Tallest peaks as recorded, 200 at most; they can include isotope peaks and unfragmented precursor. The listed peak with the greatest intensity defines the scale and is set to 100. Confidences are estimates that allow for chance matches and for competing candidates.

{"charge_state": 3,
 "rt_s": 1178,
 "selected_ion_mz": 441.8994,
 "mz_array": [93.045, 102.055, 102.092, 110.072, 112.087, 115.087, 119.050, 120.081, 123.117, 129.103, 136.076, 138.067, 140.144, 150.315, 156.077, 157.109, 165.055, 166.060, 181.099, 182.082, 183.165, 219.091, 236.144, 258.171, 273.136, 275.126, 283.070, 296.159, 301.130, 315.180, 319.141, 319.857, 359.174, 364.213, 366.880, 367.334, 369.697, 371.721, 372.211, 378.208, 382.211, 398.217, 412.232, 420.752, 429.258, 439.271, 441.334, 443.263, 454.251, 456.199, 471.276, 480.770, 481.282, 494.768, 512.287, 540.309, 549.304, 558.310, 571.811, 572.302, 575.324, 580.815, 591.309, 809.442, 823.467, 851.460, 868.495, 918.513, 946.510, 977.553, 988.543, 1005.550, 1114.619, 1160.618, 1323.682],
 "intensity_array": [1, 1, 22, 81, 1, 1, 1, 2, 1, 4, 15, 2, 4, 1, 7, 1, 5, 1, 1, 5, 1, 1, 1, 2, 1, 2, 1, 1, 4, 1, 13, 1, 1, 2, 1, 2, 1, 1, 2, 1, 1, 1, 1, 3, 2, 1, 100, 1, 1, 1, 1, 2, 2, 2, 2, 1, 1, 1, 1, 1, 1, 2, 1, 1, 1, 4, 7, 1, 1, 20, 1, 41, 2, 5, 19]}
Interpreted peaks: 110.07 immonium H; 112.09 immonium R-NH3; 120.08 immonium F; 136.08 immonium Y; 182.08 y1; 236.14 b4²⁺; 275.13 internal HH; 296.16 b5-NH3²⁺; 301.13 y2-H2O; 315.18 b3; 319.14 y2; 369.70 b6-NH3²⁺; 378.21 b6²⁺; 454.25 b4-NH3; 456.20 y3; 471.28 b4; 494.77 b8-NH3²⁺; 571.81 b9²⁺; 591.31 b5-NH3; 851.46 b7-NH3; 868.50 b7; 977.55 a8; 1005.55 b8; 1323.68 prec
Top candidate: RSARHFLHHY
Probability: 99%
Modified residues: none
Chemical formula: C60H86N22O13
Monoisotopic mass: 1322.6745 Da
Precursor mass error: +1.4 ppm
Matched intensity: 54%
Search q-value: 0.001
Source protein: Synaptic plasticity regulator PANTS (C22orf39, Q6P5X5)
Neutral mass: 1322.676 Da
Stretches of unproven order: R1-A3, H5-F6

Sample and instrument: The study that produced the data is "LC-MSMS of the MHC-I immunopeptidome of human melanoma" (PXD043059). The biological material was derived from Homo sapiens. Sample details: extract: MHC class I immunoprecipitated peptides. Which protease was used? None; the peptides were measured undigested. Acquired on orbitrap.